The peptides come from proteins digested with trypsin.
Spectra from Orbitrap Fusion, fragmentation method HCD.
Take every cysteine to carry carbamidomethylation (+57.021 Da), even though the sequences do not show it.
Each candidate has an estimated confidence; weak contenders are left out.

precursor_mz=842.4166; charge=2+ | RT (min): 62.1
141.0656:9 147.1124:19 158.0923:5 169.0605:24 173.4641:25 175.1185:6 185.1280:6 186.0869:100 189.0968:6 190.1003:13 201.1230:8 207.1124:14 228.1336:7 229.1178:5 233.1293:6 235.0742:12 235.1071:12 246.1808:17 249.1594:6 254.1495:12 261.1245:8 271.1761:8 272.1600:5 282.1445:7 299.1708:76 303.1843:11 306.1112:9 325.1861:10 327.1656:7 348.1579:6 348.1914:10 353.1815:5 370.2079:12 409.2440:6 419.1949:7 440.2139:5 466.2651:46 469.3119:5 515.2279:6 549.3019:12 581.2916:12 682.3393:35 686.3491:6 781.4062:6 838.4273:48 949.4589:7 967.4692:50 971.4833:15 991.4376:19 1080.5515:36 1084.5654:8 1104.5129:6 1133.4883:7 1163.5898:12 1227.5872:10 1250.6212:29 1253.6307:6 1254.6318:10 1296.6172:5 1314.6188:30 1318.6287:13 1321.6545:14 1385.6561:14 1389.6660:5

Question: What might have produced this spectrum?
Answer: ANLASM[Oxidation]IEGVTDGYVK
How sure: secure, 99%

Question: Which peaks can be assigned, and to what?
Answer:
| m/z | ion |
|---|---|
| 147.1124 | y1 |
| 158.0923 | a2 |
| 169.0605 | b2-NH3 |
| 185.1280 | LA internal |
| 186.0869 | b2 |
| 201.1230 | VT internal |
| 228.1336 | NL internal |
| 233.1293 | M[Oxidation]I-CO internal |
| 235.0742 | SM[Oxidation] internal |
| 246.1808 | y2 |
| 254.1495 | LAS-H2O internal |
| 261.1245 | M[Oxidation]I internal |
| 271.1761 | a3 |
| 272.1600 | LAS internal |
| 282.1445 | b3-NH3 |
| 299.1708 | b3 |
| 306.1112 | ASM[Oxidation] internal |
| 348.1579 | SM[Oxidation]I internal |
| 353.1815 | b4-NH3 |
| 370.2079 | b4 |
| 409.2440 | y3 |
| 419.1949 | LASM[Oxidation] internal |
| 440.2139 | b5-NH3 |
| 466.2651 | y4 |
| 581.2916 | y5 |
| 682.3393 | y6 |
| 781.4062 | y7 |
| 838.4273 | y8 |
| 949.4589 | y9-H2O |
| 967.4692 | y9 |
| 1080.5515 | y10 |
| 1163.5898 | y11-CH4SO |
| 1227.5872 | y11 |
| 1250.6212 | y12-CH4SO |
| 1296.6172 | y12-H2O |
| 1314.6188 | y12 |
| 1321.6545 | y13-CH4SO |
| 1385.6561 | y13 |

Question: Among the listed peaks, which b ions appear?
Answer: b2, b3 and b4.